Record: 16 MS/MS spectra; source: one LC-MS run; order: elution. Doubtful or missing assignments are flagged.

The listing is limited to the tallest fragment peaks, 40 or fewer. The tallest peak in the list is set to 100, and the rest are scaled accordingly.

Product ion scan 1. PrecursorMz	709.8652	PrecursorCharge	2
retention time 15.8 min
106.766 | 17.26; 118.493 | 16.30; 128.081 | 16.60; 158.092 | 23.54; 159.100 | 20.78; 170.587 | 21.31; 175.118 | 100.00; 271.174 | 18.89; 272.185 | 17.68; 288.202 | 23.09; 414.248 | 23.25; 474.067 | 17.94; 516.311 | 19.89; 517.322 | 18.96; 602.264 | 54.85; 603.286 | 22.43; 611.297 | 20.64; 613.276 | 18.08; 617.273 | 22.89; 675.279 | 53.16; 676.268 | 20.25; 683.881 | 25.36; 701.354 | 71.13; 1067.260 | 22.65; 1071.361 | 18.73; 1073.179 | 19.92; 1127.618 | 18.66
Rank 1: RKEAESSDEVLR
How sure: strong
Other contenders: -
Precursor error: -0.2 ppm
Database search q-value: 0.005
Observed mass: 1417.716 Da
Order not shown by the fragments: R1-E3, A4-S6, S7-D8, E9-V10
Peak identities:
158.092	y1-17
175.118	y1
271.174	y2-17
288.202	y2
414.248	b3
516.311	y4
701.354	b6

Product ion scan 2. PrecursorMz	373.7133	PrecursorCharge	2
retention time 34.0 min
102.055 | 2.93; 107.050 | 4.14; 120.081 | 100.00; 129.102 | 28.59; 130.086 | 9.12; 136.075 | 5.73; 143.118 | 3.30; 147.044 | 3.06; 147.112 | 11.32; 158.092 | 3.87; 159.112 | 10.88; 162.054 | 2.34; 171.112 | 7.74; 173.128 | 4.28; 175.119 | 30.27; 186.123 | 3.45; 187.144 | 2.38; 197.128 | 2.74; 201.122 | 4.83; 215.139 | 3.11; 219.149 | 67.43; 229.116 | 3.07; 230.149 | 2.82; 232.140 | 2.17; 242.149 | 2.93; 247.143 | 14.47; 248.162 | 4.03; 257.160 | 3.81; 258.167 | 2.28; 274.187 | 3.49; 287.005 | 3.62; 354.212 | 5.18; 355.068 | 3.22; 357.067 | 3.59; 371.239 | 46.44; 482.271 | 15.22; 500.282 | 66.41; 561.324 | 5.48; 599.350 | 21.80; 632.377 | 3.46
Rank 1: unknown
Observed mass: 745.412 Da

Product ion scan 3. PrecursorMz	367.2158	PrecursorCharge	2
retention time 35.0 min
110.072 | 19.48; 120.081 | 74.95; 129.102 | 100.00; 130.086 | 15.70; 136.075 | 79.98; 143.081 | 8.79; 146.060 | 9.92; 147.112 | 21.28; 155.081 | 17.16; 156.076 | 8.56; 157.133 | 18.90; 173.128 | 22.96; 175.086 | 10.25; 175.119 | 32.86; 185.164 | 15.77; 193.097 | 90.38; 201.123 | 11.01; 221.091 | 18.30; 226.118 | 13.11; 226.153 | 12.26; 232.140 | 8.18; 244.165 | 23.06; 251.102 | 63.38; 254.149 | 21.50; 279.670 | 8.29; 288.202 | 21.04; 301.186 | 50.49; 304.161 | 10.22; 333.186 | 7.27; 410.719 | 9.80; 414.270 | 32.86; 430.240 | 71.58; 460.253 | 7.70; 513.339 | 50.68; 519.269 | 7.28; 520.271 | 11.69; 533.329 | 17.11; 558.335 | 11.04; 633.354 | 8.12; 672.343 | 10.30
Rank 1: GYVIGPK
How sure: strong
Other contenders: -
Precursor error: +0.0 ppm
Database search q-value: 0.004
Observed mass: 732.417 Da
Order not shown by the fragments: G1-Y2
Peak identities:
129.102	y1-18
130.086	y1-17
136.075	immonium Y
147.112	y1
193.097	a2
221.091	b2
226.153	y2-18
244.165	y2
301.186	y3
414.270	y4
513.339	y5

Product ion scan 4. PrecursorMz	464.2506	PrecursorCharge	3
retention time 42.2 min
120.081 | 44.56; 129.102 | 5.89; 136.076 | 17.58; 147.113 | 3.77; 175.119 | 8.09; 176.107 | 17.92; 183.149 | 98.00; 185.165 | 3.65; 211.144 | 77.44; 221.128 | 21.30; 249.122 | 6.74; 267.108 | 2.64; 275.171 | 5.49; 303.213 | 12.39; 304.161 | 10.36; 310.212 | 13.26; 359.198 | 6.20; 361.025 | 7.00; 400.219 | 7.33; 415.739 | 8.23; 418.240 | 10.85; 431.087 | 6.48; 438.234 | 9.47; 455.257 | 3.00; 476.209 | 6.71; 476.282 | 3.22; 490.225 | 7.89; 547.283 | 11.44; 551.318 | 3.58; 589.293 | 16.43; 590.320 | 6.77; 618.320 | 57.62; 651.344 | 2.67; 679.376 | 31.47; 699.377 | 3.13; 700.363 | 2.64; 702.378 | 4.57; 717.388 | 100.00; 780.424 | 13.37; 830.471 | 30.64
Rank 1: no confident match
Observed mass: 1389.730 Da

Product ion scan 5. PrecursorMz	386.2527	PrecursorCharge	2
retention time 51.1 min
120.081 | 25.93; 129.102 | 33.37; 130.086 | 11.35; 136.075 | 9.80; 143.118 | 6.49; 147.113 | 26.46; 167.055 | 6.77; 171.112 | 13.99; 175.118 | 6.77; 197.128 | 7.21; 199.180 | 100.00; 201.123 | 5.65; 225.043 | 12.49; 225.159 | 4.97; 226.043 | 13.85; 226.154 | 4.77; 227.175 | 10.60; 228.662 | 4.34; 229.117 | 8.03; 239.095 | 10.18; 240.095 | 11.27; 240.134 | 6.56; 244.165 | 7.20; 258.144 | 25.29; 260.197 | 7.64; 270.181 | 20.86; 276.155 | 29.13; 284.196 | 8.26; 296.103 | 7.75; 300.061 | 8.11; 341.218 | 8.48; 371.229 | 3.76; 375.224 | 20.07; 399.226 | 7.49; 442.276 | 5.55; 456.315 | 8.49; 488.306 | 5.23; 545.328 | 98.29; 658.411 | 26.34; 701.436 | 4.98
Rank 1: LIGLVEK
How sure: strong
Other contenders: -
Precursor error: +0.9 ppm
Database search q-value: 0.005
Observed mass: 770.491 Da
Order not shown by the fragments: none
Peak identities:
129.102	y1-18
130.086	y1-17
143.118	IG-28 internal
147.113	y1
171.112	IG internal
199.180	a2
201.123	VE-28 internal
227.175	b2
229.117	VE internal
258.144	y2-18
270.181	GLV internal
276.155	y2
284.196	b3
375.224	y3
399.226	GLVE internal
488.306	y4
545.328	y5
658.411	y6

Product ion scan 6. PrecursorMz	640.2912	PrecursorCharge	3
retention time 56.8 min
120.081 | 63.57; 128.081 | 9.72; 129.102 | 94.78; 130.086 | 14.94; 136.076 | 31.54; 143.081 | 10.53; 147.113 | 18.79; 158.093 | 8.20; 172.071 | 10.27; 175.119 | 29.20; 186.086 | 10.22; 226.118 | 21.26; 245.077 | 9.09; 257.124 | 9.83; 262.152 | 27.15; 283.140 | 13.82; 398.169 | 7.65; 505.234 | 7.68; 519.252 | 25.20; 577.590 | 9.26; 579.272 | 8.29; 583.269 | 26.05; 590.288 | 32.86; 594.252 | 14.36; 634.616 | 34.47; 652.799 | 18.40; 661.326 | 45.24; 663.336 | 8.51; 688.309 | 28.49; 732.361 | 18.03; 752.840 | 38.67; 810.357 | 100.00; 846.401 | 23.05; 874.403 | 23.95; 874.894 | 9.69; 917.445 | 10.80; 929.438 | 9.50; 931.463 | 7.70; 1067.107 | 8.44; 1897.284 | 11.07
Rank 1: no reliable match
Observed mass: 1917.852 Da

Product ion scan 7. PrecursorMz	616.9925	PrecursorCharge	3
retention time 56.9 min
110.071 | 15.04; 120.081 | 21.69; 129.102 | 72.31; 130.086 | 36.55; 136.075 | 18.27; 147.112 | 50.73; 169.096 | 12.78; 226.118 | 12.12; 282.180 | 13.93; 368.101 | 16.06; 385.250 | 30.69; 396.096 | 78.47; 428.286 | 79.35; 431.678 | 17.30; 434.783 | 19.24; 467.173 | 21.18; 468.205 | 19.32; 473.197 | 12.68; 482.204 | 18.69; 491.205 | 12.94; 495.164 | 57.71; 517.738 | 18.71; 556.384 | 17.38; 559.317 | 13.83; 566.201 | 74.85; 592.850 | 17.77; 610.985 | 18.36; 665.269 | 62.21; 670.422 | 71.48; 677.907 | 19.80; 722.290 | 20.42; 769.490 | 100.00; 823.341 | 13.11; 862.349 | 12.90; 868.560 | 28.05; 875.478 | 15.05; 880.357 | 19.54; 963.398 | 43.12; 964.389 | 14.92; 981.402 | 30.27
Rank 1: none found
Observed mass: 1847.956 Da

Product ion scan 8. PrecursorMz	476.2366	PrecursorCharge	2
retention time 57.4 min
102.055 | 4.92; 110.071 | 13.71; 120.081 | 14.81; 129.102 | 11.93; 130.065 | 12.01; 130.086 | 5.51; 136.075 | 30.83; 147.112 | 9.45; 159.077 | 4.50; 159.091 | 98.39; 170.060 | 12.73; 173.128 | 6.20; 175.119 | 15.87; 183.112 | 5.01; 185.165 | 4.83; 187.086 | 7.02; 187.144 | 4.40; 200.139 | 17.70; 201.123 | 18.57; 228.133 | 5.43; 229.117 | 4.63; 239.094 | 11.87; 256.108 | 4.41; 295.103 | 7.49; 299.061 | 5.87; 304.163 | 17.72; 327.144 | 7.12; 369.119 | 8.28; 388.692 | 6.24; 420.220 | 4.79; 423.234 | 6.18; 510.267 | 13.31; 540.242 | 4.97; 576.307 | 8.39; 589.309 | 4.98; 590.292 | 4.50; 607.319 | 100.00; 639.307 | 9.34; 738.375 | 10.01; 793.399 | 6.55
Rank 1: ASWPSTFR
How sure: strong
Other contenders: -
Precursor error: -2.5 ppm
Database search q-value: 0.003
Observed mass: 950.459 Da
Order not shown by the fragments: A1-S2, T6-F7
Peak identities:
120.081	immonium F
159.077	b2
159.091	immonium W
175.119	y1
304.163	y5^2+
327.144	b3-18
388.692	y6-17^2+
423.234	y3
510.267	y4
589.309	y5-18
590.292	y5-17
607.319	y5
793.399	y6

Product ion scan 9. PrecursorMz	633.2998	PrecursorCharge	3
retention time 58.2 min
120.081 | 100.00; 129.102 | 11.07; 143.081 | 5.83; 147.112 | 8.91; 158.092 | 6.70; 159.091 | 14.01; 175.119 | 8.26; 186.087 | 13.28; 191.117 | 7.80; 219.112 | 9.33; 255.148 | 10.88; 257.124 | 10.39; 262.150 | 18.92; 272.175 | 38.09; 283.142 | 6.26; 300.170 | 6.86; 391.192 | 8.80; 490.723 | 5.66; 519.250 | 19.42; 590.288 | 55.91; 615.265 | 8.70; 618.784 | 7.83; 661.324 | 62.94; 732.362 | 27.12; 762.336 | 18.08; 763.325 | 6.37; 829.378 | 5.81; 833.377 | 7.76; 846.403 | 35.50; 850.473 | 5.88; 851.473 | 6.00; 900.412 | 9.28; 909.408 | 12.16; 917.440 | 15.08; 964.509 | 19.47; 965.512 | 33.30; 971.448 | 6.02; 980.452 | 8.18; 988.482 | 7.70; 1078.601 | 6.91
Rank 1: not identified
Observed mass: 1896.878 Da
A peptide near this m/z would explain some peaks: GNKDEAFFAANAAAQESR, 3+, precursor 632.97. Ions: y1 175.119, y2 262.150, y3 391.192, y4 519.250, y5 590.288, y6 661.324, y7 732.362, b7 762.336, y8 846.403, b8 909.408, y9 917.440, b9 980.452, y10 988.482

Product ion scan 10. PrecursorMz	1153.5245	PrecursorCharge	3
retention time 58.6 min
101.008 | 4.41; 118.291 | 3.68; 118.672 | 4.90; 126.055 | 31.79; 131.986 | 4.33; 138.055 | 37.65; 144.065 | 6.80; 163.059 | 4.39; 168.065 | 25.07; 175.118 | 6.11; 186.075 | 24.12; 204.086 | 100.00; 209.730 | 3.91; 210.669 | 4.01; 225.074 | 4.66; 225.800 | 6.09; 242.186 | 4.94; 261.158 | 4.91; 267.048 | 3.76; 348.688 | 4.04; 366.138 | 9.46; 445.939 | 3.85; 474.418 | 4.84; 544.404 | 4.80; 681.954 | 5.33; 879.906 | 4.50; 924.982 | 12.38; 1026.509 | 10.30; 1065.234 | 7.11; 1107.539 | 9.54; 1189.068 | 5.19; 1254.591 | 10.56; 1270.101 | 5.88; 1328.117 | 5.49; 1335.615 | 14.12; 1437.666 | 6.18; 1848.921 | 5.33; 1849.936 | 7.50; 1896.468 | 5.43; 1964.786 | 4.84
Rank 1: no reliable match
Observed mass: 3457.552 Da

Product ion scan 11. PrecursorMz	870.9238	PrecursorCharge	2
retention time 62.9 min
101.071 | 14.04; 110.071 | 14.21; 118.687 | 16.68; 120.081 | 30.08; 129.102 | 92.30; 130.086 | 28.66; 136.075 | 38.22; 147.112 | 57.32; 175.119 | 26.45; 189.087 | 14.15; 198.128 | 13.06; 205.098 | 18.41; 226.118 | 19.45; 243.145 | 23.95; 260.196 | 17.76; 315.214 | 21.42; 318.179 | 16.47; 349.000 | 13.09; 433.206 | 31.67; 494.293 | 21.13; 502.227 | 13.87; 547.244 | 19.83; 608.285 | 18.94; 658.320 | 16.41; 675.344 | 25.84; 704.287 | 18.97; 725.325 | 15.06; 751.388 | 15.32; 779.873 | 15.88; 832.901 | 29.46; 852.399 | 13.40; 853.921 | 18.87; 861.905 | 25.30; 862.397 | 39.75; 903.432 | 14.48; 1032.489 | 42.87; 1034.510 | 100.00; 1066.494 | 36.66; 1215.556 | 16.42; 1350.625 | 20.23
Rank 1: unassigned
Observed mass: 1739.833 Da

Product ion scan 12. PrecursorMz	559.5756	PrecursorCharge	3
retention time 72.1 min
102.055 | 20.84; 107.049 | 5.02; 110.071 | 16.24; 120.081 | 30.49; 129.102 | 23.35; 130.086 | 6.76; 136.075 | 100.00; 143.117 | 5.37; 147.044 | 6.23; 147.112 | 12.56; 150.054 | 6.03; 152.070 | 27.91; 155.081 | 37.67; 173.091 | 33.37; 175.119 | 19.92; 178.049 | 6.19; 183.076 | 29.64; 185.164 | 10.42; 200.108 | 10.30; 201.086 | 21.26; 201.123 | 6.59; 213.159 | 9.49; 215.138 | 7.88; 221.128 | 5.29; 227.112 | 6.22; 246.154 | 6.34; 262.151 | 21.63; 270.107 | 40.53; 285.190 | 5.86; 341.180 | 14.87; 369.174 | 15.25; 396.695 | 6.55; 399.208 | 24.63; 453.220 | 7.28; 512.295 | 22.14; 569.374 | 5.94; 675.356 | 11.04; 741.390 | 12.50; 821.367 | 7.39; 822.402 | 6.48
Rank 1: no reliable match
Observed mass: 1675.705 Da

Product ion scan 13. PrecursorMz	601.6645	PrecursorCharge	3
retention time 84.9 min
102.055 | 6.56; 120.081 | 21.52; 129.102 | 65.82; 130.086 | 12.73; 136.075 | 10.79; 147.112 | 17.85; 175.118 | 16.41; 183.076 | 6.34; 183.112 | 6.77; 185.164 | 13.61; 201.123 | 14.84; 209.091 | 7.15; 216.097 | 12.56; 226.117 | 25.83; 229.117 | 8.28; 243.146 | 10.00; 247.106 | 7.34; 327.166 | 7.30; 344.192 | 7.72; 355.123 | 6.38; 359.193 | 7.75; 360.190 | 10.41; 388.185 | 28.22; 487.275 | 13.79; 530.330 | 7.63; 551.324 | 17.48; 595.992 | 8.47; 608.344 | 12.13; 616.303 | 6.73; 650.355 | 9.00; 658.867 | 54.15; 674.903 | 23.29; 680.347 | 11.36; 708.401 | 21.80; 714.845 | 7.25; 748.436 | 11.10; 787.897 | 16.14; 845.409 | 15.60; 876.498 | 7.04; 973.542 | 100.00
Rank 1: not identified
Observed mass: 1801.972 Da

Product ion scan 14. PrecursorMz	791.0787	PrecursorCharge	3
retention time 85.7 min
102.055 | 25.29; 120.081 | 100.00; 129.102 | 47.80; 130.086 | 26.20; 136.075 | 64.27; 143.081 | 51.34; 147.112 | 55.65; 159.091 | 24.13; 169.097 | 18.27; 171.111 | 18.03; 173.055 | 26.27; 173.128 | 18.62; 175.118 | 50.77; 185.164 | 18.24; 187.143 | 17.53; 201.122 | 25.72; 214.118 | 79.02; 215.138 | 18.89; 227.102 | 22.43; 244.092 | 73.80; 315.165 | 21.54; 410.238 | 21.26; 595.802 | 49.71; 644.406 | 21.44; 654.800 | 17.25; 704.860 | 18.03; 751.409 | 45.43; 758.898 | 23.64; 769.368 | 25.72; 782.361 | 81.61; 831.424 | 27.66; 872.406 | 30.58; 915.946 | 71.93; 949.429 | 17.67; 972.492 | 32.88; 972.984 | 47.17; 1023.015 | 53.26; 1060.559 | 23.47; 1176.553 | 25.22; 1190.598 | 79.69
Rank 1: AAALTLSYYDELPRLPESAYK
How sure: strong
Other contenders: -
Precursor error: +1.5 ppm
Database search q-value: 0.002
Observed mass: 2370.214 Da
Order not shown by the fragments: S7-Y20
Peak identities:
102.055	immonium E
129.102	y1-18
130.086	y1-17
136.075	immonium Y
143.081	b2
147.112	y1
214.118	b3
410.238	b5-18
915.946	y15^2+
972.492	y16^2+
1023.015	y17^2+

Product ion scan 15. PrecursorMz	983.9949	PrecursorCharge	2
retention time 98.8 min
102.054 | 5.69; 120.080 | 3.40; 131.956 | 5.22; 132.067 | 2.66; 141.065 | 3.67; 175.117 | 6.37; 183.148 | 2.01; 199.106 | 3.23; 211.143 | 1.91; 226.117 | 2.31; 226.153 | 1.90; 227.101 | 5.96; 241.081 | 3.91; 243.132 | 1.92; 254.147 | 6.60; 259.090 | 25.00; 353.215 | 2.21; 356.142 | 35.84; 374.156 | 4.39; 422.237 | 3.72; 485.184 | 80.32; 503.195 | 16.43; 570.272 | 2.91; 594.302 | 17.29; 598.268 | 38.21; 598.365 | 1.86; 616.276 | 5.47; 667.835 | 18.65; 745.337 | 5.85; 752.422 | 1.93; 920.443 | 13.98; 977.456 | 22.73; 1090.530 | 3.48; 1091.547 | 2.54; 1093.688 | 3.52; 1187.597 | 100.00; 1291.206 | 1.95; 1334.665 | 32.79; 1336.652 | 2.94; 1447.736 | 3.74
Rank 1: no peptide assigned
Observed mass: 1965.975 Da

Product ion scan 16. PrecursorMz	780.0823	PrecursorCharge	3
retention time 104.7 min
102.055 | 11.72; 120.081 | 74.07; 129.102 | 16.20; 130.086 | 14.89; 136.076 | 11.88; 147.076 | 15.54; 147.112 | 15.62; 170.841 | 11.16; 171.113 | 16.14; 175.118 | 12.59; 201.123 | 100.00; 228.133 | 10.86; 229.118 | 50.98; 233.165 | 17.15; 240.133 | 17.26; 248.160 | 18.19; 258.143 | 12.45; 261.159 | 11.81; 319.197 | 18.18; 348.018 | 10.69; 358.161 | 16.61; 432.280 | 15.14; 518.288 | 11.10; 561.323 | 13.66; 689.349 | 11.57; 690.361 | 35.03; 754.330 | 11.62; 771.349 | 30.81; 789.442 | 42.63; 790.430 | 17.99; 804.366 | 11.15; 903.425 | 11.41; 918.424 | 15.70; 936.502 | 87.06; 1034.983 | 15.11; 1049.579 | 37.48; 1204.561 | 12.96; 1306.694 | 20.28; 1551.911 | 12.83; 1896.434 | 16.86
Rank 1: unknown
Observed mass: 2337.225 Da

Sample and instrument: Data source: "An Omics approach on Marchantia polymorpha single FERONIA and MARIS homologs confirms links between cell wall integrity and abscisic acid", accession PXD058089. The sample under study is from Marchantia polymorpha. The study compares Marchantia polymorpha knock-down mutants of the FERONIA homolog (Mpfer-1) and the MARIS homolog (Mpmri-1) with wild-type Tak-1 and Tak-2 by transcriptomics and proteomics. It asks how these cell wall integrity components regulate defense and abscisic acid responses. Conditions of this sample: run type: fraction series; material: thallus with rhizoids; pooled conditions: Tak-1, Tak-2, Mpfer-1, Mpmri-1; extract: strong cation exchange fractionation; fraction: SCX fraction 8. Protease: trypsin. The instrument was Q Exactive Plus, and the fragmentation method was HCD.